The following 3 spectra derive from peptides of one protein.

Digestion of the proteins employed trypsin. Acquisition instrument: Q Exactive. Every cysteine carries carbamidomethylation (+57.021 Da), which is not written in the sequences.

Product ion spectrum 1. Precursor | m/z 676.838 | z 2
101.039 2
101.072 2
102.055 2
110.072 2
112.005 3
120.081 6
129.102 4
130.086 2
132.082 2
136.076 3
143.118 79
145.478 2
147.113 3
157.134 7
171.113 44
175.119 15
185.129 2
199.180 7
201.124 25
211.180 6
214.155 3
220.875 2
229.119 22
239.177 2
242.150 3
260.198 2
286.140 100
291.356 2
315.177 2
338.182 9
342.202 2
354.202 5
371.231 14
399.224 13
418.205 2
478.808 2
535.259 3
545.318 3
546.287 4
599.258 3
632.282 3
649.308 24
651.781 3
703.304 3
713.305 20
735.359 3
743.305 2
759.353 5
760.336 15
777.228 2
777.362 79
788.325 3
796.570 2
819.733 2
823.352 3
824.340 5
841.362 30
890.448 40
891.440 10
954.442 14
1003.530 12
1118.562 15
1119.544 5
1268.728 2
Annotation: y1+ +R at 175.119 | y2+ +Y at 338.182 | y4+ +NM[Oxidation] at 599.258 | y5+ +N at 713.305 | y6+ +Q at 841.362 | y7+ +I at 954.442 | b2+ +GI at 171.113 | b3+ +D at 286.140 | b4+ +L at 399.224 | y4-CH4SO+ at 535.259 | y5-CH4SO+ at 649.308 | y6-CH4SO+ at 777.362 | y6-NH3+ at 824.340 | y7-CH4SO+ at 890.448 | y8-CH4SO+ at 1003.530 | y9-CH4SO+ at 1118.562 | a2+ at 143.118 | a4+ at 371.231 | int ID-CO at 201.124 | int IQ-CO at 214.155 | int ID at 229.119 | int IQ at 242.150 | int IDL at 342.202 | Imm-Q at 101.072 | Imm-Y at 136.076
Possible sequences:
1. GIDLIQNNM[Oxidation]YR (confidence 0.99)

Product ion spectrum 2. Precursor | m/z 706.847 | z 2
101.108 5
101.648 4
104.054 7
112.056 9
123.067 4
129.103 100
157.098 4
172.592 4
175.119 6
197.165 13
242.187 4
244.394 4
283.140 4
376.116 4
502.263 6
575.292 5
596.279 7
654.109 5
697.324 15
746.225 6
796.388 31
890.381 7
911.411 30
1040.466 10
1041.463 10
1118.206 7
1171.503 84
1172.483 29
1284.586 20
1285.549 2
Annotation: y1+ +R at 175.119 | y5+ at 596.279 | y6+ +T at 697.324 | y7+ +V at 796.388 | y8+ +D at 911.411 | y9+ +E at 1040.466 | y10+ +M at 1171.503 | y11+ +I at 1284.586 | b2+ +KI at 242.187 | b4+ +ME at 502.263 | a1+ at 101.108 | int MED at 376.116 | Imm-M at 104.054 | y9+ iso1 at 1041.463
Possible sequences:
1. KIMEDVTSGNYR (confidence 0.99)

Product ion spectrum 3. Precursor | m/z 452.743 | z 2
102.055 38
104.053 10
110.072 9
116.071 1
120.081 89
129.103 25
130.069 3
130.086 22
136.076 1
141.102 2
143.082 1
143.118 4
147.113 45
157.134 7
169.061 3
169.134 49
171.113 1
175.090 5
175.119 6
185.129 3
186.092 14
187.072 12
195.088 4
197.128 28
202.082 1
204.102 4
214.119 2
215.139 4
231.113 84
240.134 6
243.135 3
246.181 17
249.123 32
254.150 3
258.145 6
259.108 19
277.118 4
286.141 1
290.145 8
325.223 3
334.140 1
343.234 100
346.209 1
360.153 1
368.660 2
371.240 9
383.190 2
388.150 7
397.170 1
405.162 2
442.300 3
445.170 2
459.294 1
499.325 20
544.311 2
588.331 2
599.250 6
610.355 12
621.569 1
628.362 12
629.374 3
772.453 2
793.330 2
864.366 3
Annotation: y1+ +K at 147.113 | y2+ +V at 246.181 | y3+ +P at 343.234 | y4+ +V at 442.300 | y5+ +G at 499.325 | y6+ +E at 628.362 | b2+ +EF at 277.118 | y1-H2O+ at 129.103 | y1-NH3+ at 130.086 | y3-H2O+ at 325.223 | y6-H2O+ at 610.355 | b2-H2O+ at 259.108 | b3-H2O+ at 388.150 | b4-H2O+ at 445.170 | a1+ at 102.055 | a2+ at 249.123 | int EG-H2O at 169.061 | int VP-CO at 169.134 | int EG at 187.072 | int VP at 197.128 | int GVP at 254.150 | int EGV at 286.141 | int FEG at 334.140 | int EGVP at 383.190 | Imm-F at 120.081
Possible sequences:
1. EFEGVPVK (confidence 0.99)

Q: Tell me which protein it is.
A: Adenylate/guanylate cyclase catalytic (TPE_0017, S5ZR62, Treponema pedis).

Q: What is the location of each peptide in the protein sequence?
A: KIMEDVTSGNYR (130-141), GIDLIQNNMYR (151-161), EFEGVPVK (219-226).

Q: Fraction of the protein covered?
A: 9%, that is 31 of 353 residues.